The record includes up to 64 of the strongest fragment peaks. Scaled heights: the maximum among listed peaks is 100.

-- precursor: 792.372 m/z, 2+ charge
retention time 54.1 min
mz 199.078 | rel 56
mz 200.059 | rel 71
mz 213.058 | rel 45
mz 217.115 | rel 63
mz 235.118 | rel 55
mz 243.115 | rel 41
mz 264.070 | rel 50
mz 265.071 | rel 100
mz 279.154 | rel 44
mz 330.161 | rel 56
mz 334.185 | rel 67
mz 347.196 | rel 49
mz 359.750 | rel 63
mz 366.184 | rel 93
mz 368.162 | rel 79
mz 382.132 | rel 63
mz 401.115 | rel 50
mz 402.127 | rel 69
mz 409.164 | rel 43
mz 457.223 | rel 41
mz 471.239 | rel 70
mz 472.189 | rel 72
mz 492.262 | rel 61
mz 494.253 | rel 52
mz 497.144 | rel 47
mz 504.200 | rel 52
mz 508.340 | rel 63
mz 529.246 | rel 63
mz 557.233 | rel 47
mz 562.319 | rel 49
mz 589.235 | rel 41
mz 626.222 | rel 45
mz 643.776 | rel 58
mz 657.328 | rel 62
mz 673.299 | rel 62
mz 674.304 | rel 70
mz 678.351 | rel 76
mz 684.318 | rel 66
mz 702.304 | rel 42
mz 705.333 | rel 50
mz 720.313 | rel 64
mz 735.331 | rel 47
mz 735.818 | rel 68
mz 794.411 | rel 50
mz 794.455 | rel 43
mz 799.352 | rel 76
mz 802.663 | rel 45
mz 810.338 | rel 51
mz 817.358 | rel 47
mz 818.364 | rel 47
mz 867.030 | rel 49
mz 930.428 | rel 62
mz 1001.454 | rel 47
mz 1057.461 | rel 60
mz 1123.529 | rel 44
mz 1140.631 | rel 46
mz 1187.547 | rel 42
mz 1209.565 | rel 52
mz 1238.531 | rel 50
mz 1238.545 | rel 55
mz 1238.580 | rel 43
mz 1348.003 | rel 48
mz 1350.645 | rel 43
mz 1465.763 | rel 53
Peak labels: y3 at 347.196, b3 at 366.184, b4 at 529.246, b6 at 673.299, b8-18 at 799.352, b8 at 817.358, b8+i at 818.364, b9 at 930.428, b13 at 1350.645
Rank 1: DIHYGSGSLSGYLSQ 99%
Molecular formula: C69H102N18O25
Calculated monoisotopic mass: 1582.7264 Da
Matched intensity: 15%
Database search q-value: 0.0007
Precursor neutral mass: 1582.729 Da
Stretches of unproven order: D1-H3, G5-S6, G7-S8, S10-Y12, S14-Q15

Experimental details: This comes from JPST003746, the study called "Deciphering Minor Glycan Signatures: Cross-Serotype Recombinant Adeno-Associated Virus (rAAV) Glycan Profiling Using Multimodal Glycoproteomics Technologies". The sample: organism: adeno-associated virus (recombinant vector); strain: AAV serotype 5; material: purified recombinant AAV vector preparation. Peptides were produced with Asp-N as the protease. Recorded on timsTOF fleX MALDI-2.